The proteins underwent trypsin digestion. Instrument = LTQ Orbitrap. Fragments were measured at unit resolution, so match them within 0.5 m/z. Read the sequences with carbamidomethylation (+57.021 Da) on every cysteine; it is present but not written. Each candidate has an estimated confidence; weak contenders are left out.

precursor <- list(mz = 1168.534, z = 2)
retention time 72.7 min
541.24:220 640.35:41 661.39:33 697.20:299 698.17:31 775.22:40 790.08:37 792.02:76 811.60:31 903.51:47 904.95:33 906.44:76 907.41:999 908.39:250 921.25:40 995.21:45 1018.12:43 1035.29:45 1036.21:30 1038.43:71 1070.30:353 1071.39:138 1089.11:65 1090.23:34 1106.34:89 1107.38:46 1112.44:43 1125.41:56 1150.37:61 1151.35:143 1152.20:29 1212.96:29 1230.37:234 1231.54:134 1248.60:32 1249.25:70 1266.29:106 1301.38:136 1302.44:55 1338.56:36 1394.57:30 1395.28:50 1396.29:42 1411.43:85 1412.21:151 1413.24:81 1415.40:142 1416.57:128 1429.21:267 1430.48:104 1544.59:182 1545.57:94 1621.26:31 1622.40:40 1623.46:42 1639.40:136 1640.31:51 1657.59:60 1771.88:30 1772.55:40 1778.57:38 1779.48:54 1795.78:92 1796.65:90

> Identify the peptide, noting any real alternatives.
IFSGCNIENACYPLGVCAER[+6.0201]
How sure: 99%

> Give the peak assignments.
y4 541.24
y5 640.35
y6 697.20
y8 907.41
y9 1070.30
y10 1230.37
y11 1301.38
y12 1415.40
y13 1544.59
y14 1657.59
y18++ 1038.43
b8 921.25
b9 1035.29
b10 1106.34
b11 1266.29
b12 1429.21
b14 1639.40
b16 1795.78
b7-NH3 775.22
b9-NH3 1018.12
b11-NH3 1249.25
b12-H2O 1411.43
b12-NH3 1412.21
b14-NH3 1622.40
b16-NH3 1778.57
y6 iso1 698.17
y8 iso1 908.39
b9 iso1 1036.21
y9 iso1 1071.39
b10 iso1 1107.38
y10 iso1 1231.54
y11 iso1 1302.44
b12-NH3 iso1 1413.24
y12 iso1 1416.57
y13 iso1 1545.57
b14-NH3 iso1 1623.46
b14 iso1 1640.31
b16 iso1 1796.65